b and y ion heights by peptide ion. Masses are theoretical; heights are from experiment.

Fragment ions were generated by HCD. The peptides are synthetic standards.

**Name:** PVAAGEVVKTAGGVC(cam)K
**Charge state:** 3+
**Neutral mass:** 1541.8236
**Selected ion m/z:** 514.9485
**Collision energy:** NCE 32
质荷比 | 相对强度 % | 归属
147.113 | 19 | y1
197.128 | 40 | b2
268.166 | 17 | b3
307.143 | 21 | y2
339.203 | 7 | b4
396.224 | 3 | b5
406.212 | 3 | y3
410.721 | 8 | y8++
460.255 | 3 | y9++
463.233 | 4 | y4
509.789 | 4 | y10++
520.255 | 14 | y5
525.267 | 15 | b6
569.317 | 2 | b13++
574.311 | 4 | y11++
591.292 | 16 | y6
602.821 | 16 | y12++
624.335 | 17 | b7
638.340 | 20 | y13++
673.858 | 100 | y14++
692.340 | 29 | y7
723.393 | 38 | y15++
723.404 | 38 | b8
820.435 | 17 | y8
919.503 | 11 | y9
1018.571 | 4 | y10
1204.635 | 2 | y12

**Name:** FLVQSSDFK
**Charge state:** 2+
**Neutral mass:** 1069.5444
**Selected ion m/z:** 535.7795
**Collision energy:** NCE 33
质荷比 | 相对强度 % | 归属
147.113 | 38 | y1
261.160 | 75 | b2
294.181 | 27 | y2
360.228 | 9 | b3
405.703 | 10 | y7++
409.208 | 5 | y3
462.245 | 6 | y8++
496.240 | 12 | y4
583.272 | 35 | y5
662.351 | 7 | b6
711.331 | 49 | y6
810.399 | 100 | y7
923.483 | 16 | y8

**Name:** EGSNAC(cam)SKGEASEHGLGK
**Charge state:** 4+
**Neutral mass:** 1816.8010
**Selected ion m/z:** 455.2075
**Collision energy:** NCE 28
质荷比 | 相对强度 % | 归属
147.113 | 6 | y1
187.071 | 7 | b2
204.134 | 10 | y2
256.153 | 14 | y5++
317.218 | 4 | y3
320.674 | 1 | y6++
364.190 | 11 | y7++
371.528 | 8 | y11+++
374.240 | 20 | y4
399.709 | 25 | y8++
400.539 | 30 | y12+++
453.882 | 70 | y13+++
464.230 | 4 | y9++
477.561 | 100 | y14+++
492.741 | 39 | y10++
511.299 | 16 | y5
515.576 | 20 | y15+++
544.586 | 11 | y16+++
556.788 | 8 | y11++
563.593 | 5 | y17+++
600.304 | 27 | y12++
640.341 | 6 | y6
680.320 | 22 | y13++
715.838 | 12 | y14++
727.373 | 13 | y7
772.860 | 3 | y15++
798.410 | 8 | y8
984.474 | 6 | y10

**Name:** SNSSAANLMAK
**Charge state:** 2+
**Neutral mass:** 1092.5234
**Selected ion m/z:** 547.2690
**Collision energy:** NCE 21
质荷比 | 相对强度 % | 归属
147.113 | 9 | y1
202.082 | 90 | b2
218.150 | 15 | y2
289.114 | 29 | b3
349.190 | 11 | y3
359.699 | 1 | y7++
376.146 | 6 | b4
403.215 | 1 | y8++
446.731 | 10 | y9++
447.183 | 6 | b5
462.274 | 6 | y4
503.753 | 6 | y10++
518.221 | 2 | b6
576.317 | 17 | y5
632.263 | 1 | b7
647.354 | 51 | y6
718.392 | 57 | y7
745.348 | 2 | b8
805.424 | 53 | y8
876.388 | 3 | b9
892.456 | 100 | y9
947.425 | 2 | b10

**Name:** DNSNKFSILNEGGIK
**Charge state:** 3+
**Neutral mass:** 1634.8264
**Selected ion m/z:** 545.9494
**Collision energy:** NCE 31
质荷比 | 相对强度 % | 归属
147.113 | 10 | y1
159.113 | 1 | y3++
230.077 | 16 | b2
260.197 | 4 | y2
280.127 | 1 | b5++
309.166 | 2 | y6++
317.109 | 2 | b3
317.218 | 5 | y3
353.661 | 1 | b6++
365.708 | 10 | y7++
374.240 | 24 | y4
397.177 | 4 | b7++
422.250 | 1 | y8++
431.152 | 3 | b4
453.719 | 1 | b8++
503.282 | 22 | y5
510.261 | 1 | b9++
559.247 | 5 | b5
567.283 | 2 | b10++
603.348 | 5 | y11++
617.325 | 100 | y6
631.804 | 1 | b11++
660.370 | 4 | y12++
703.886 | 14 | y13++
706.315 | 8 | b6
730.409 | 83 | y7
760.907 | 1 | y14++
793.348 | 31 | b7
843.493 | 11 | y8
906.432 | 17 | b8
930.525 | 12 | y9
1019.516 | 1 | b9
1077.594 | 8 | y10
1205.689 | 1 | y11

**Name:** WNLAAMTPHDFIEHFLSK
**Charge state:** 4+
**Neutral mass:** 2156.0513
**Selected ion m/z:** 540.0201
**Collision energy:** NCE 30
质荷比 | 相对强度 % | 归属
147.113 | 6 | y1
234.145 | 20 | y2
301.130 | 40 | b2
316.182 | 7 | y5++
347.229 | 12 | y3
414.214 | 8 | b3
424.884 | 2 | y10+++
457.235 | 24 | y11+++
485.251 | 13 | b4
490.917 | 7 | y12+++
494.297 | 19 | y4
510.779 | 6 | y8++
534.598 | 2 | y13+++
558.277 | 9 | y14+++
568.293 | 4 | y9++
581.956 | 3 | y15+++
631.356 | 17 | y5
636.822 | 42 | y10++
685.349 | 100 | y11++
735.872 | 28 | y12++
760.399 | 10 | y6
801.393 | 29 | y13++
836.911 | 56 | y14++
872.430 | 47 | y15++
1020.551 | 10 | y8
1135.578 | 15 | y9
1272.637 | 2 | y10
1369.690 | 13 | y11

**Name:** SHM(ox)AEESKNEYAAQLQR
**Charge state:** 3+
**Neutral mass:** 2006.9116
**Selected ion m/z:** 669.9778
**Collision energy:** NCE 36
质荷比 | 相对强度 % | 归属
175.119 | 19 | y1
225.098 | 100 | b2
303.178 | 9 | y2
372.134 | 16 | b3
416.262 | 15 | y3
443.171 | 9 | b4
515.717 | 2 | b9++
544.320 | 18 | y4
572.213 | 9 | b5
580.238 | 1 | b10++
610.823 | 2 | y10++
615.357 | 47 | y5
654.339 | 4 | y11++
661.770 | 1 | b11++
686.394 | 75 | y6
701.256 | 11 | b6
783.381 | 2 | y13++
788.288 | 6 | b7
818.900 | 3 | y14++
849.458 | 57 | y7
853.378 | 2 | b15++
892.418 | 1 | y15++
916.383 | 3 | b8
978.500 | 40 | y8
1092.543 | 36 | y9
1220.638 | 5 | y10
1307.670 | 6 | y11
1436.713 | 2 | y12

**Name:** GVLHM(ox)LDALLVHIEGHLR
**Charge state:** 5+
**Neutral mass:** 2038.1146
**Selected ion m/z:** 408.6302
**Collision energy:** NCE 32
质荷比 | 相对强度 % | 归属
157.097 | 11 | b2
175.119 | 26 | y1
213.135 | 2 | y3++
241.645 | 3 | y4++
242.142 | 10 | y6+++
270.181 | 1 | b3
287.828 | 10 | y7+++
288.203 | 17 | y2
320.851 | 3 | y8+++
334.183 | 8 | b6++
358.545 | 2 | y9+++
362.709 | 3 | y6++
425.262 | 3 | y3
431.238 | 100 | y7++
480.772 | 25 | y8++
482.283 | 29 | y4
537.314 | 25 | y9++
593.856 | 11 | y10++
611.326 | 61 | y5
629.375 | 4 | y11++
686.888 | 4 | y12++
724.410 | 66 | y6
861.469 | 28 | y7
960.537 | 10 | y8
1073.621 | 1 | y9

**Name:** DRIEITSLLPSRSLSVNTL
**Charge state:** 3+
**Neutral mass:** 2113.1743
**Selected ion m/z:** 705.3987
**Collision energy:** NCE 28
质荷比 | 相对强度 % | 归属
132.102 | 52 | y1
233.150 | 33 | y2
347.193 | 14 | y3
364.701 | 7 | b6++
464.759 | 10 | b8++
521.301 | 12 | b9++
537.301 | 32 | y10++
613.343 | 7 | b11++
627.346 | 19 | b5
744.425 | 12 | y14++
791.452 | 38 | b14++
815.426 | 31 | b7
834.968 | 29 | b15++
884.502 | 83 | b16++
928.510 | 71 | b8
941.523 | 100 | b17++
992.047 | 22 | b18++
1041.594 | 29 | b9
1073.595 | 63 | y10

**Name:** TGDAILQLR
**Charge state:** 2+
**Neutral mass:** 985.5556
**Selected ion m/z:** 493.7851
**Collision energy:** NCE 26
质荷比 | 相对强度 % | 归属
159.076 | 23 | b2
175.119 | 6 | y1
265.176 | 1 | y4++
274.103 | 46 | b3
288.203 | 9 | y2
321.719 | 2 | y5++
345.140 | 38 | b4
357.237 | 1 | y6++
414.751 | 1 | y7++
416.262 | 24 | y3
443.261 | 1 | y8++
458.225 | 13 | b5
529.346 | 100 | y4
571.309 | 2 | b6
642.430 | 46 | y5
699.367 | 1 | b7
713.467 | 33 | y6
812.451 | 1 | b8
828.494 | 32 | y7
885.515 | 16 | y8

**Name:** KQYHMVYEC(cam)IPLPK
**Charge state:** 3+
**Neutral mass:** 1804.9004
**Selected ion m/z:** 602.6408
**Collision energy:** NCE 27
质荷比 | 相对强度 % | 归属
147.113 | 9 | y1
244.166 | 90 | y2
279.145 | 12 | b4++
344.665 | 44 | b5++
364.212 | 3 | y6++
394.200 | 69 | b6++
454.302 | 70 | y4
475.731 | 33 | b7++
510.265 | 16 | y8++
540.253 | 35 | b8++
557.283 | 60 | b4
559.799 | 2 | y9++
567.386 | 17 | y5
620.268 | 39 | b9++
676.810 | 25 | b10++
688.324 | 28 | b5
693.849 | 8 | y11++
725.336 | 16 | b11++
727.417 | 47 | y6
775.381 | 10 | y12++
781.878 | 15 | b12++
787.392 | 29 | b6
839.410 | 14 | y13++
856.460 | 52 | y7
950.455 | 8 | b7
1019.523 | 100 | y8
1079.498 | 8 | b8
1118.591 | 16 | y9
1239.529 | 3 | b9
1249.632 | 4 | y10
1352.613 | 3 | b10

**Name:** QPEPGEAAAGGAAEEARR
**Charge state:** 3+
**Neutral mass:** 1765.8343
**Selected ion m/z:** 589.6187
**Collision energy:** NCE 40
质荷比 | 相对强度 % | 归属
175.119 | 56 | y1
201.632 | 10 | y3++
226.119 | 6 | b2
266.154 | 9 | y4++
330.675 | 4 | y5++
331.220 | 2 | y2
355.161 | 34 | b3
366.193 | 7 | y6++
401.712 | 4 | y7++
402.257 | 15 | y3
430.223 | 10 | y8++
452.214 | 2 | b4
458.733 | 30 | y9++
494.252 | 49 | y10++
529.771 | 56 | y11++
531.300 | 11 | y4
565.289 | 90 | y12++
629.810 | 26 | y13++
658.321 | 78 | y14++
660.342 | 5 | y5
706.847 | 100 | y15++
731.379 | 7 | y6
771.369 | 16 | y16++
796.869 | 5 | b17++
802.417 | 3 | y7
819.895 | 3 | y17++
859.438 | 6 | y8
916.460 | 16 | y9
987.497 | 11 | y10
1058.534 | 5 | y11
1129.571 | 2 | y12

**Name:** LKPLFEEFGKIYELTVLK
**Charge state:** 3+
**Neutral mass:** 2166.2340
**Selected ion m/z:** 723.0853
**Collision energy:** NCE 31
质荷比 | 相对强度 % | 归属
147.113 | 10 | y1
242.186 | 27 | b2
260.197 | 13 | y2
339.239 | 1 | b3
359.265 | 4 | y3
460.313 | 4 | y4
573.397 | 4 | y5
655.890 | 2 | y11++
702.440 | 3 | y6
720.411 | 4 | y12++
784.932 | 6 | y13++
854.471 | 1 | b14++
858.466 | 21 | y14++
865.503 | 11 | y7
915.008 | 7 | y15++
954.529 | 3 | b16++
963.535 | 100 | y16++
978.587 | 8 | y8
1061.567 | 2 | b9
1163.703 | 5 | y10
1310.772 | 3 | y11
1439.814 | 2 | y12